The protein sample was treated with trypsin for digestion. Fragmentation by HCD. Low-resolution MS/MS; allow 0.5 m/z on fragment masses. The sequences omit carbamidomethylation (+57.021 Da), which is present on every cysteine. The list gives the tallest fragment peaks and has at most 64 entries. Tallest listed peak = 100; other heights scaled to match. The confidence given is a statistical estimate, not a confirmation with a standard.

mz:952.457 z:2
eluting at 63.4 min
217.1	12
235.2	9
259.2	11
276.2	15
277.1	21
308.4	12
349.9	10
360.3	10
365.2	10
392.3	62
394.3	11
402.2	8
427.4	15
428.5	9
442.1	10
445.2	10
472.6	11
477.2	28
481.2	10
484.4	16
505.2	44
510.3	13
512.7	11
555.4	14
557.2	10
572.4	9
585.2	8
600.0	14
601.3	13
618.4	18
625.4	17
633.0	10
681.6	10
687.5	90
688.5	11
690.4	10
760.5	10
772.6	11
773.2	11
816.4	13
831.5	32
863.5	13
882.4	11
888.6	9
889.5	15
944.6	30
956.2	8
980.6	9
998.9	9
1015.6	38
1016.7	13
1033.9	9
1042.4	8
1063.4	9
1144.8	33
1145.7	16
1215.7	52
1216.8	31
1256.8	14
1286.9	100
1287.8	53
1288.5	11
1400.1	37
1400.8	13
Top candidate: M(ox)EDILAAEAQEPQSVTR
Reliability: 99%
Could also be: -
Modifications: oxidation on M1 | Intensity explained: 55% | Protein's organism: Deinococcus radiodurans | Termini: one end was not made by the enzyme
Assigned peaks:
y(2)-NH3 or b(2)-H2O 259.2
y(2) 276.2
b(2) 277.1
b(3) 392.3
b(4) 505.2
b(5) 618.4
y(6) 687.5
y(6) M+1 688.5
b(7) 760.5
y(7) 816.4
b(8) 889.5
y(8) 944.6
y(9) 1015.6
y(9) M+1 1016.7
y(10) 1144.8
y(10) M+1 1145.7
y(11) 1215.7
y(11) M+1 1216.8
y(12) 1286.9
y(12) M+1 1287.8